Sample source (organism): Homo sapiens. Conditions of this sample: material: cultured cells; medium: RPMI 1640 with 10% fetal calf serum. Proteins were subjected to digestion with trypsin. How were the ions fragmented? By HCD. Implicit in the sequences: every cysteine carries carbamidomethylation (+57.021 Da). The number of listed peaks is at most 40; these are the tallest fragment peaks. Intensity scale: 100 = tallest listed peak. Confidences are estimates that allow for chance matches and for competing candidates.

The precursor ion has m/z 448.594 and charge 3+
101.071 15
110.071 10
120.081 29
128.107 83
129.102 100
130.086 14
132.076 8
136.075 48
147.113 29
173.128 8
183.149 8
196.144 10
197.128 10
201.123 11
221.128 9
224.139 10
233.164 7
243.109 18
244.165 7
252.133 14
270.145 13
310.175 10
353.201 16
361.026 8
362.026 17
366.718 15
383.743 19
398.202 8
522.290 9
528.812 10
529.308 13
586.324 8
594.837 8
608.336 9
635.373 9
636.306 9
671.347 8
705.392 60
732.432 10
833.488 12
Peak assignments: 101.071 immonium Q; 128.107 a1; 129.102 y1-H2O; 130.086 y1-NH3; 136.075 immonium Y; 147.113 y1; 243.109 int. NQ; 252.133 b2-H2O; 270.145 b2; 310.175 y2; 353.201 y6++; 398.202 b3; 529.308 y9-NH3++; 586.324 y10-NH3++; 594.837 y10++; 608.336 y5; 705.392 y6; 833.488 y7
Plausible peptides:
* (ac)-LNQLKPGLQYK (99%)
Elemental formula: C62H102N16O17
Monoisotopic mass: 1342.7609 Da
Matched intensity: 67%
Backbone bonds with an ion: 8 of 10
Neutral mass: 1342.760 Da
Stretches of unproven order: G7-Q9